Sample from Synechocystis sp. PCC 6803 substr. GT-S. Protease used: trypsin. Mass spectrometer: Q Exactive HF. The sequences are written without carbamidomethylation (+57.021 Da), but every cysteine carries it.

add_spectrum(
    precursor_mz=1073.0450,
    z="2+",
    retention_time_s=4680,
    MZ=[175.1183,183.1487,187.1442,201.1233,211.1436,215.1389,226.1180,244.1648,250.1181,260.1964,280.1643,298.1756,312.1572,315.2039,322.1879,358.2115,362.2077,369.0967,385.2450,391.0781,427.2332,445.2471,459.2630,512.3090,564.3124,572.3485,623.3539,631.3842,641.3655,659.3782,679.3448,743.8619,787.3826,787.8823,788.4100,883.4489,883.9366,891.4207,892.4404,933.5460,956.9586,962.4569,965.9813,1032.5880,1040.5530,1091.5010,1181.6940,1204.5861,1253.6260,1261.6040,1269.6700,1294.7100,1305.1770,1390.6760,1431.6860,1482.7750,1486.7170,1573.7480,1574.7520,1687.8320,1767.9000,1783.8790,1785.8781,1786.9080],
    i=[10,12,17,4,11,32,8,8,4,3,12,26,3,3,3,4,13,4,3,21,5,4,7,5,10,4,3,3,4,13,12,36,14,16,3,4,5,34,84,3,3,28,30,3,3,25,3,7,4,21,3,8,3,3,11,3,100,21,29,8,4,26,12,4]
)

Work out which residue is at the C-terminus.
R = arginine.

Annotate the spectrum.
- 175.1183: y1 +R
- 322.1879: y2 +F
- 564.3124: y4 +EI
- 679.3448: y5 +D
- 891.4207: y7 +PD
- 962.4569: y8 +A
- 1091.5010: y9 +E
- 1204.5861: y10 +L
- 1261.6040: y11 +G
- 1486.7170: y13 +PQ
- 743.8619: y13²⁺
- 1573.7480: y14 +S
- 787.3826: y14²⁺
- 1783.8790: y16 +PL
- 892.4404: y16²⁺
- 965.9813: y17²⁺ +F
- 215.1389: b2 +TL
- 362.2077: b3 +F
- 459.2630: b4 +P
- 572.3485: b5 +L
- 659.3782: b6 +S
- 883.4489: y16-H2O²⁺
- 883.9366: y16-NH3²⁺
- 641.3655: b6-H2O
- 187.1442: a2
- 631.3842: a6
- 183.1487: internal PL-CO
- 201.1233: internal LS
- 211.1436: internal PL
- 226.1180: internal PQ
- 280.1643: internal PLS-H2O
- 298.1756: internal PLS
- 358.2115: internal LFP
- 445.2471: internal FPLS
- 787.8823: y14²⁺ 13C
- 1574.7520: y14 13C

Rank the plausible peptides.
TLFPLSPQGLEAPDDEIFR
Confidence in the match: 99%

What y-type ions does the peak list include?
y1, y2, y4, y5, y7, y8, y9, y10, y11, y13, y14, y16 and y17.

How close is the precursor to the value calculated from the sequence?
Theoretical m/z 1073.0468; mass error -1.6 ppm.

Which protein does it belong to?
ATP synthase gamma chain (atpG, P17253), residues 189 to 207.

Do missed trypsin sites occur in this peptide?
No missed cleavages.